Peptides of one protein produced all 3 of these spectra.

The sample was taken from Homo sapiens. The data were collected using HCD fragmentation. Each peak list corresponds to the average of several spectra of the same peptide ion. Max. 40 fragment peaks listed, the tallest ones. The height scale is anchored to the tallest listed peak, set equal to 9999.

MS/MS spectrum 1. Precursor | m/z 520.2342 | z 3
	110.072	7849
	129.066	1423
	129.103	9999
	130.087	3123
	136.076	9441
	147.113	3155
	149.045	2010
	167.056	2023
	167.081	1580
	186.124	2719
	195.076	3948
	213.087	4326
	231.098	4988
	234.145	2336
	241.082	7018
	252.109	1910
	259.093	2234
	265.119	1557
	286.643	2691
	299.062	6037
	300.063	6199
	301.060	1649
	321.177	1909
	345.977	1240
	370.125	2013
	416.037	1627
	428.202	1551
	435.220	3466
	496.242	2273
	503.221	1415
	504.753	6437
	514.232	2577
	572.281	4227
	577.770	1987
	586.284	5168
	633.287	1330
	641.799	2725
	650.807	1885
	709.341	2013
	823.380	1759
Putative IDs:
1. EEEYGKNHHNSSK: firm, 99%
Annotated peaks:
129.103: y1-H2O
136.076: Y immonium
110.072: H immonium
241.082: b2-H2O
504.753: y9++
586.284: y10++
231.098: a2
572.281: y5
435.220: y4
147.113: y1
130.087: y1-NH3
641.799: y11-H2O++
186.124: internal GK
286.643: y5++
514.232: precursor-H2O+++
234.145: y2
496.242: y9-NH3++
259.093: b2
370.125: b3-H2O
709.341: y6
577.770: y10-NH3++
252.109: internal NH
321.177: y3
650.807: y11++
823.380: y7

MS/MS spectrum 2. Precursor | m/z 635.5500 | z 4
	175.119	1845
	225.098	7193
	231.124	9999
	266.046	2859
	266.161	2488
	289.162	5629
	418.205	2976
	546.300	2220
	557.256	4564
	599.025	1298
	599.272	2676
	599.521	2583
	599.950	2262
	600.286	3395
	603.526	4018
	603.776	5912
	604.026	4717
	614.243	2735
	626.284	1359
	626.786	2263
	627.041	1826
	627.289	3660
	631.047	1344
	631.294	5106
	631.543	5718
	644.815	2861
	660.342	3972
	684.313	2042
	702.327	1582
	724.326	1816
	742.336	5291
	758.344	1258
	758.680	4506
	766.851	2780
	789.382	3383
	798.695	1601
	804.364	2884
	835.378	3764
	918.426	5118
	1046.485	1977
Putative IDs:
1. KHSHHDKHEDNKQEENKENR: firm, 99%
Annotated peaks:
225.098: internal HS
603.776: y19++++ isotope
631.543: precursor-NH3++++ isotope
289.162: y2
742.336: b6
918.426: y7
631.294: precursor-NH3++++
604.026: y19++++ 2nd isotope
557.256: y13+++
758.680: y18+++
603.526: y19++++
660.342: y5
835.378: y13++
600.286: y14+++ isotope
789.382: y6
418.205: y3
804.364: y19+++
644.815: y10++
766.851: y12++
266.161: b2
599.950: y14+++
546.300: y4
1046.485: y8
175.119: y1
724.326: b6-H2O
702.327: y11++
626.284: b10++
631.047: precursor-H2O++++

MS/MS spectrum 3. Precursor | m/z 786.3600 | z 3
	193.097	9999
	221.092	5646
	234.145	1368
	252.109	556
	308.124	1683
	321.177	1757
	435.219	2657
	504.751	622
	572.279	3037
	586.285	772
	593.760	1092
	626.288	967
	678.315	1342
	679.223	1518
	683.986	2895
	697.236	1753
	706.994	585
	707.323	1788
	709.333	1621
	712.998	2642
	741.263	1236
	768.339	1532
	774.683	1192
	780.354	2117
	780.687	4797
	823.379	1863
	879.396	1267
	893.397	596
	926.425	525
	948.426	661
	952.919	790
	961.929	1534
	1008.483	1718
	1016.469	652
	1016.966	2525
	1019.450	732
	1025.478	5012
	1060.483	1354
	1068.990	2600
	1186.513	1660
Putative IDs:
1. GYSPTHREEEYGKNHHNSSK: firm, 99%
Annotated peaks:
193.097: a2
221.092: b2
1025.478: y17++
780.687: precursor-NH3+++
572.279: y5
683.986: y17+++
435.219: y4
712.998: y18+++
1068.990: y18++
1016.966: y17-NH3++
780.354: precursor-H2O+++
823.379: y7
321.177: y3
308.124: b3
1186.513: b10
709.333: y6
961.929: b16++
234.145: y2
1060.483: y18-NH3++
593.760: b10++
952.919: b16-H2O++
586.285: y10++
1016.469: y17-H2O++
504.751: y9++
893.397: b15++
252.109: internal NH
926.425: y15++

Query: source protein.
Filaggrin (FLG, P20930).